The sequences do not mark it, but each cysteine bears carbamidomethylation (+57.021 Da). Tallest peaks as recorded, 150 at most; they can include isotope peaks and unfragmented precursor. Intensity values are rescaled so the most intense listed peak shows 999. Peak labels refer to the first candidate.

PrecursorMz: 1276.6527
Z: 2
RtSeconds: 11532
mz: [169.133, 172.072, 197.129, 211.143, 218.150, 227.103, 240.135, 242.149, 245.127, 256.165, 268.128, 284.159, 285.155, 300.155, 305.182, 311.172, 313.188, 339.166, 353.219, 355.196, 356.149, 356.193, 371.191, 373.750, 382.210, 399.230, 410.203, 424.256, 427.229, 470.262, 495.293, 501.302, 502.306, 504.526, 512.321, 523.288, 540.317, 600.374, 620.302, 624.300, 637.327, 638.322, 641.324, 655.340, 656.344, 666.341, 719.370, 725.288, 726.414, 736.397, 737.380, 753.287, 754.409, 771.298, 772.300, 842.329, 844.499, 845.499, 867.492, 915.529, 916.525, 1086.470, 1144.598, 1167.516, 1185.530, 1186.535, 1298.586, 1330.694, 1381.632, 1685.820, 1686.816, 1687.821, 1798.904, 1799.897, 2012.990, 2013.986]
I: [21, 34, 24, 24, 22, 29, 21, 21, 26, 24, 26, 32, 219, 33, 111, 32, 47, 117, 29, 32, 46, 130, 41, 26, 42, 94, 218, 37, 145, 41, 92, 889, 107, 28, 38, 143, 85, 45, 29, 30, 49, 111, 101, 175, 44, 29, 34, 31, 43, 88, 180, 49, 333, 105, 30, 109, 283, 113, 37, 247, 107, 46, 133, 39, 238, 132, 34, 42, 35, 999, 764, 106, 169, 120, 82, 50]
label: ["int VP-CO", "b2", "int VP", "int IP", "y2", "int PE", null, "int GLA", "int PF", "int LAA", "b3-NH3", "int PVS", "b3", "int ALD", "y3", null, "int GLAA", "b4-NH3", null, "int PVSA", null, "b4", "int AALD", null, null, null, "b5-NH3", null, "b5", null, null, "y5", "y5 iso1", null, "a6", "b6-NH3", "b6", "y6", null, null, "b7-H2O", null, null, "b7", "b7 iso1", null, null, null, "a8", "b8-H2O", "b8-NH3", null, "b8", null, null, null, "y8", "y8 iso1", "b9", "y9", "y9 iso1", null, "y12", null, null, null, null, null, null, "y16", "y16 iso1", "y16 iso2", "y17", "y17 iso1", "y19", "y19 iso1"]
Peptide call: NGLAALDVIPEEWGGDAPFVPVSAK
Match confidence: secure, 99%
Other possibilities: n/a
Molecular formula: C117H178N28O36
Calculated monoisotopic mass: 2551.2959 Da
Intensity explained: 80%
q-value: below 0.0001
Source protein: Translation initiation factor IF-2 (infB, Q9HV55)
Taxon: Pseudomonas aeruginosa
Observed mass: 2551.291 Da

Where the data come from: Sample source (organism): Pseudomonas aeruginosa PAO1. Experimental condition: material: cells; medium: M9 minimal medium; time: 16 h (mid-log phase). Digested with trypsin. The instrument in this experiment was Q Exactive.